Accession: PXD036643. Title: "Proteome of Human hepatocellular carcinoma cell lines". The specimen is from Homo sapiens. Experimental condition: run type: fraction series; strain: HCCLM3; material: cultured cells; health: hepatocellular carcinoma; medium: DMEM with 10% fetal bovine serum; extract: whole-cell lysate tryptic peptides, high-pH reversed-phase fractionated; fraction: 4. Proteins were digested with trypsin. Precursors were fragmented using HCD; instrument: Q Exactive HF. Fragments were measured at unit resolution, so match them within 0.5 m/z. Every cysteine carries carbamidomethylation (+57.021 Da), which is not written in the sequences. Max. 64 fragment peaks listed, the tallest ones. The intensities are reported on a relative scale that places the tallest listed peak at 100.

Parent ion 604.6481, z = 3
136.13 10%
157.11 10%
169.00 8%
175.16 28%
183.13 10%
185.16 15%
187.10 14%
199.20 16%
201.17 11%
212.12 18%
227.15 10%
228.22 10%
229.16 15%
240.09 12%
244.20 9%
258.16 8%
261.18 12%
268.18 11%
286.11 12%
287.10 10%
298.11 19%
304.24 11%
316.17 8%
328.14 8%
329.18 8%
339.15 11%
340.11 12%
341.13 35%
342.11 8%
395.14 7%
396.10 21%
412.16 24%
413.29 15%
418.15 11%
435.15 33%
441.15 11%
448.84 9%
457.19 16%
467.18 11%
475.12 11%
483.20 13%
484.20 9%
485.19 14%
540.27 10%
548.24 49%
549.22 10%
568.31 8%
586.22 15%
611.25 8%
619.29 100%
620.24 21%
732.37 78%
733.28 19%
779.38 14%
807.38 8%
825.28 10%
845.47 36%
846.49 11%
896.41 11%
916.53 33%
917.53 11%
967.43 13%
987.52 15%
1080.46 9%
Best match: EGVAGAPNEAALLALMER - 99%
PTMs: none
Formula: C77H130N22O26S
Calculated mass: 1810.9247 Da
Precursor error: -1.2 ppm
Intensity explained: 60%
Bonds covered: 12 of 17
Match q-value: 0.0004
Protein's organism: Homo sapiens
Peptide ends: one end was not made by the enzyme
Order not shown by the fragments: E1-G2, A4-A6, P7-E9
Labelled peaks: 175.16 [y1], 304.24 [y2], 435.15 [y3], 548.24 [y4], 619.29 [y5], 732.37 [y6], 845.47 [y7], 916.53 [y8], 987.52 [y9], 187.10 [b2], 286.11 [b3], 485.19 [b6], 825.28 [b9], 896.41 [b10], 448.84 [b10^2], 967.43 [b11], 1080.46 [b12], 157.11 [y1-H2O], 418.15 [y3-NH3], 169.00 [b2-H2O], 339.15 [b4-H2O], 467.18 [b6-H2O], 807.38 [b9-H2O], 258.16 [a3], 329.18 [a4], 457.19 [a6], 549.22 [y4 M+1], 620.24 [y5 M+1], 733.28 [y6 M+1], 846.49 [y7 M+1], 917.53 [y8 M+1]